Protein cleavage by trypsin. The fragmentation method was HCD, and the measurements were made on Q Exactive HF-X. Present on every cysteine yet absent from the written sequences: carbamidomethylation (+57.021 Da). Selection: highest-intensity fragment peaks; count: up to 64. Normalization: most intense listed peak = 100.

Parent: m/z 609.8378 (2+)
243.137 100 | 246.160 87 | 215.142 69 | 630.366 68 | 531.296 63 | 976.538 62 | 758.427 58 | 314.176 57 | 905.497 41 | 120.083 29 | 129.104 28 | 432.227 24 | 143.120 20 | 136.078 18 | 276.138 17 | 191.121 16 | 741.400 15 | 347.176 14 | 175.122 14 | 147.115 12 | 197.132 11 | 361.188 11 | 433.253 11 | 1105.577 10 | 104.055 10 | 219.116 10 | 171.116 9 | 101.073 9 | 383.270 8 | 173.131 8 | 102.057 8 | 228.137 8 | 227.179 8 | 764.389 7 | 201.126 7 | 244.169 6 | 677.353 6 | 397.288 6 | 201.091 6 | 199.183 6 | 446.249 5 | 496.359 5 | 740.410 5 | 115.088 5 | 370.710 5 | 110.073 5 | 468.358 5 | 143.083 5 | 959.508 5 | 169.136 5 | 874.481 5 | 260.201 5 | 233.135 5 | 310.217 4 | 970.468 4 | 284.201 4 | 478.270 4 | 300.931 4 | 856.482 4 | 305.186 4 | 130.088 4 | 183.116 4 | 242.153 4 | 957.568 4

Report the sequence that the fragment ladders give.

Precursor m/z = 609.8378, charge = 2+, neutral mass = 1217.661 Da.

y ions in order from the C-terminus, measured from water plus a proton (19.018):
y1 175.122: +156.104 = R
y2 246.160: +71.038 = A
y3 361.188: +115.028 = D
y4 432.227: +71.039 = A
y5 531.296: +99.069 = V
y6 630.366: +99.070 = V
y7 758.427: +128.061 = Q
y8 905.497: +147.070 = F
y9 976.538: +71.041 = A
y10 1105.577: +129.039 = E
The last y ion falls 113.09 short of MH+, which corresponds to L/I

b series (read from the N-terminus; start 1.007, a proton):
b2 243.137: +242.130 = maybe E + L/I, or K + N; order not shown
b3 314.176: +71.039 = A

LEAFQVVADAR matches; calculated mass 1217.640 Da. Note that the steps do not separate L from I.

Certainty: 99%
Fragment matches: b(2) (243.137), y(2) (246.160), a(2) (215.142), y(6) (630.366), y(5) (531.296), y(9) (976.538), y(7) (758.427), b(3) (314.176), y(8) (905.497), immonium F (120.083), y(4) (432.227), internal VA-CO (143.120), internal FQ (276.138), internal AF-CO (191.121), y(7)-NH3 (741.400), internal AFQ (347.176), y(1) (175.122), y(3) (361.188), y(10) (1105.577), internal AF (219.116), internal VA (171.116), immonium Q (101.073), immonium E (102.057), internal QV (228.137), internal EA (201.091), internal AFQV (446.249), y(7)-H2O (740.410), y(7)-H2O 2+ (370.710), y(9)-NH3 (959.508)